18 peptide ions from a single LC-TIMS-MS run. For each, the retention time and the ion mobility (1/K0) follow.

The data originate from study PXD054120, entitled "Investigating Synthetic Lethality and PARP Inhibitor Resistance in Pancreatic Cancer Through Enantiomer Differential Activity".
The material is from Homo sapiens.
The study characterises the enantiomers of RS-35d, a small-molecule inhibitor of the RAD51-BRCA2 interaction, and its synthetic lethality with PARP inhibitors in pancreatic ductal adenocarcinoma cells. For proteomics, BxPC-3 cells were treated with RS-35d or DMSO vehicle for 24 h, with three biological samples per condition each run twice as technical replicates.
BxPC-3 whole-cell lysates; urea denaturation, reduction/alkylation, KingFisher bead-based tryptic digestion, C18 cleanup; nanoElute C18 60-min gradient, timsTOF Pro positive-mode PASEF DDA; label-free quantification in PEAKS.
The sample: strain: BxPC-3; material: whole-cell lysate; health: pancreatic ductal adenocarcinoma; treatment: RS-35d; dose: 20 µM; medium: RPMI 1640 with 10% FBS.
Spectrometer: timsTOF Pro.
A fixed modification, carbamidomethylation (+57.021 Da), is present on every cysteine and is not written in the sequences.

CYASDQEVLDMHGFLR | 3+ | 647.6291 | 39.2 min | 0.941
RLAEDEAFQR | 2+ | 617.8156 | 18.4 min | 0.924
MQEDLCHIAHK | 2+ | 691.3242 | 17.6 min | 0.967
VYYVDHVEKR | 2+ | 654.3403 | 16.0 min | 0.947
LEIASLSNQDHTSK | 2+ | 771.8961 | 23.4 min | 1.102
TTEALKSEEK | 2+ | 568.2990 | 7.7 min | 0.909
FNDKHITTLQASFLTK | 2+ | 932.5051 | 31.6 min | 1.171
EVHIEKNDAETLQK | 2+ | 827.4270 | 16.7 min | 1.067
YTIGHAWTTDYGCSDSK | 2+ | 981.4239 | 28.2 min | 1.157
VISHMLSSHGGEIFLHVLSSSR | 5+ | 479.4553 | 37.8 min | 0.876
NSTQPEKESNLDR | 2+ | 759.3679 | 12.1 min | 0.989
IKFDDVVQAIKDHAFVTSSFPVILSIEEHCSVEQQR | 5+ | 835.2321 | 56.5 min | 1.088
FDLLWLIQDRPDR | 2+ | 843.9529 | 52.8 min | 1.126
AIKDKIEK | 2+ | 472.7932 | 7.9 min | 0.832
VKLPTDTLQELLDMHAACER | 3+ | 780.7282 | 45.6 min | 1.016
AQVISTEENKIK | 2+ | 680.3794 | 15.2 min | 0.977
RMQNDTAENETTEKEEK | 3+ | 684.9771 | 11.0 min | 0.926
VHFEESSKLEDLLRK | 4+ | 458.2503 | 31.2 min | 0.758